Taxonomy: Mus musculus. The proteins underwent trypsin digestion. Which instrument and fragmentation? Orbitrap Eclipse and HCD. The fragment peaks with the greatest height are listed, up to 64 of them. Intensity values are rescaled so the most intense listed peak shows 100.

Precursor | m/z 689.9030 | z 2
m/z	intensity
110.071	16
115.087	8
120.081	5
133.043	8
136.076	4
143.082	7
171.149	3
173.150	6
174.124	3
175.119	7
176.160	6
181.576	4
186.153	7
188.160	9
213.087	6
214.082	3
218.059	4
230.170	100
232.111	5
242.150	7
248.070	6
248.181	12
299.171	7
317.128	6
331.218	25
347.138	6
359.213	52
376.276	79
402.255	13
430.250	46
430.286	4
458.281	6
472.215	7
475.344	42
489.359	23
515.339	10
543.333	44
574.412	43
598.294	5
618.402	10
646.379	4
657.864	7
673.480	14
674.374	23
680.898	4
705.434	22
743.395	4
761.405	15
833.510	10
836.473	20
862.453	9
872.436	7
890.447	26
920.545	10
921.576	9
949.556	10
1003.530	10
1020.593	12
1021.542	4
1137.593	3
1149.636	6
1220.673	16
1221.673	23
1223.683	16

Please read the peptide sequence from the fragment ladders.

Precursor m/z 689.9030, charge 2+, neutral mass 1377.791 Da.

In the y series, reading runs from the C-terminus and begins at water plus a proton (19.018):
y1 376.276: +357.258 = K(+229.16)
y2 489.359: +113.083 = L/I
y3 618.402: +129.043 = E
y4 705.434: +87.032 = S
y5 836.473: +131.039 = M
y6 949.556: +113.083 = L/I
y7 1020.593: +71.037 = A
Last y ion to MH+: 358.21 = E with the terminal +229.16

b ladder as read from the N-terminus, with a proton (1.007) as the base:
b1 359.213: +358.206 = E with the terminal +229.16
b2 430.250: +71.037 = A
b3 543.333: +113.083 = L/I
b4 674.374: +131.041 = M
b5 761.405: +87.031 = S
b6 890.447: +129.042 = E
b7 1003.530: +113.083 = L/I
From the last b ion to the whole peptide (MH+, less water): 357.26 = K(+229.16)

With a calculated mass of 1377.794 Da, [TMT6plex]-EALMSELK[TMT6plex] is the matched peptide. The mass differences alone cannot distinguish L from I.

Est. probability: 0.99
Fragment matches:
230.170	tag ion
331.218	a1
359.213	b1
376.276	y1
402.255	a2
430.250	b2
489.359	y2
515.339	a3
543.333	b3
618.402	y3
646.379	a4
674.374	b4
680.898	precursor-H2O^2+
705.434	y4
743.395	b5-H2O
761.405	b5
836.473	y5
862.453	a6
872.436	b6-H2O
890.447	b6
949.556	y6
1003.530	b7
1020.593	y7